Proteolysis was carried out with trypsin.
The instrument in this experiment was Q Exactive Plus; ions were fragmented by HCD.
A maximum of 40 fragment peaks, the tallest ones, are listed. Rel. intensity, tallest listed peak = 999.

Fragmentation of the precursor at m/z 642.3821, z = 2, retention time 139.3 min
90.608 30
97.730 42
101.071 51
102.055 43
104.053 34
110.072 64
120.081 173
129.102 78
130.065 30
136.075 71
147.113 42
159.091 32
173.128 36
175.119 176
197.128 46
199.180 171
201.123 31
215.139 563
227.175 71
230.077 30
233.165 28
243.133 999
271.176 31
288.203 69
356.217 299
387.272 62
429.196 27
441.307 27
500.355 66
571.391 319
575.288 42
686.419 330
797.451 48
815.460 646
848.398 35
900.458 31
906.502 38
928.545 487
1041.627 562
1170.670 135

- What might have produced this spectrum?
  IELLEDALVLR, very high

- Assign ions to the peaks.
  102.055 [Imm-E]; 175.119 [y1]; 199.180 [int. LL-CO]; 215.139 [a2]; 227.175 [int. LL]; 243.133 [b2]; 271.176 [y2-NH3]; 288.203 [y2]; 356.217 [b3]; 387.272 [y3]; 429.196 [int. LEDA]; 500.355 [y4]; 571.391 [y5]; 686.419 [y6]; 797.451 [y7-H2O]; 815.460 [y7]; 928.545 [y8]; 1041.627 [y9]; 1170.670 [y10]

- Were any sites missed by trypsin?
  Missed cleavages: none.